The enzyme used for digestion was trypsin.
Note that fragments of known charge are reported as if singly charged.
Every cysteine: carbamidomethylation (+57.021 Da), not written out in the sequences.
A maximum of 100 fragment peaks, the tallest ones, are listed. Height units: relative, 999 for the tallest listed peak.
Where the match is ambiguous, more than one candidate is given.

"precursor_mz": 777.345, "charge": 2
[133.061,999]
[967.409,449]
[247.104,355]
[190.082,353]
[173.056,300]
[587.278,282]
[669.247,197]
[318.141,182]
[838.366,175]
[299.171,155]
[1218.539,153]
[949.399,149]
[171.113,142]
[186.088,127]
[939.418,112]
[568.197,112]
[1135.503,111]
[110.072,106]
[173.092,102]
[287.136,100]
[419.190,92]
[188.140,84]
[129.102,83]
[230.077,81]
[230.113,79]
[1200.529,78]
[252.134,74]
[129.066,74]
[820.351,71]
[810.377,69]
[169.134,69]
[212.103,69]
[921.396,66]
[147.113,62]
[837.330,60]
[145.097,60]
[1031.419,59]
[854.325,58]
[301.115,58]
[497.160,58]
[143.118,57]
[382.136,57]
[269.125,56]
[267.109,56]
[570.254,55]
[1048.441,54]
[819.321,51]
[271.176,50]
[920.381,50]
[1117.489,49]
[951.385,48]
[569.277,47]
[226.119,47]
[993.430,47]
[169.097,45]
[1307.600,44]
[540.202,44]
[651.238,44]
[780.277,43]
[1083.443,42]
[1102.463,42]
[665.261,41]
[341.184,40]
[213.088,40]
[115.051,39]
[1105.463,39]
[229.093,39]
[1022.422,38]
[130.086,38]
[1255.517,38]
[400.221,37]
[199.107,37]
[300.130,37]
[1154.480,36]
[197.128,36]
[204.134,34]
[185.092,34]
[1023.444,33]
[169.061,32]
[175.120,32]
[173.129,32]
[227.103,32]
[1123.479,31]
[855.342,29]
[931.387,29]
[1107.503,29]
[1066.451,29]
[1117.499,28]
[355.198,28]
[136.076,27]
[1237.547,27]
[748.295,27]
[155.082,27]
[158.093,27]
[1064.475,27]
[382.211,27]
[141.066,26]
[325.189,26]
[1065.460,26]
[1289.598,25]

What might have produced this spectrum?
LGQTADDHEPATAGGN (prob. 0.99)

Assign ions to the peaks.
| m/z | ion |
|---|---|
| 110.072 | imm(H) |
| 115.051 | y1-H2O |
| 129.066 | internal AG |
| 133.061 | y1 |
| 143.118 | a2 |
| 145.097 | internal TA-CO |
| 155.082 | internal TA-H2O |
| 158.093 | internal GQ-CO |
| 169.097 | internal PA |
| 171.113 | b2 |
| 173.056 | y2-NH3 |
| 173.092 | internal TA |
| 186.088 | internal GQ |
| 190.082 | y2 |
| 199.107 | internal EP-CO |
| 212.103 | internal QT-H2O |
| 227.103 | internal EP |
| 229.093 | y3-H2O |
| 230.077 | y3-NH3 |
| 230.113 | internal QT |
| 247.104 | y3 |
| 267.109 | internal HE |
| 269.125 | internal GQT-H2O |
| 271.176 | a3 |
| 287.136 | internal GQT |
| 299.171 | b3 |
| 300.130 | y4-H2O |
| 301.115 | y4-NH3 |
| 318.141 | y4 |
| 341.184 | internal PATA |
| 382.136 | internal DHE |
| 382.211 | b4-H2O |
| 400.221 | b4 |
| 419.190 | y5 |
| 497.160 | internal DDHE |
| 570.254 | y7-NH3 |
| 587.278 | y7 |
| 810.377 | a8 |
| 820.351 | b8-H2O |
| 838.366 | b8 |
| 939.418 | a9 |
| 949.399 | b9-H2O |
| 951.385 | y10-NH3 |
| 967.409 | b9 |
| 1064.475 | b10 |
| 1083.443 | y11 |
| 1107.503 | a11 |
| 1117.489 | b11-H2O |
| 1135.503 | b11 |
| 1154.480 | y12 |
| 1218.539 | b12-H2O |
| 1255.517 | y13 |
| 1307.600 | b13 |

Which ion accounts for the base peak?
m/z 133.061 is due to y1, that is, the last residue (N), charge 1+.

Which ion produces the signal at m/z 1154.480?
The signal at m/z 1154.480 is annotated y12: the last 12 residues (ADDHEPATAGGN), charge 1+.

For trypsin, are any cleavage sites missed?
No site was missed.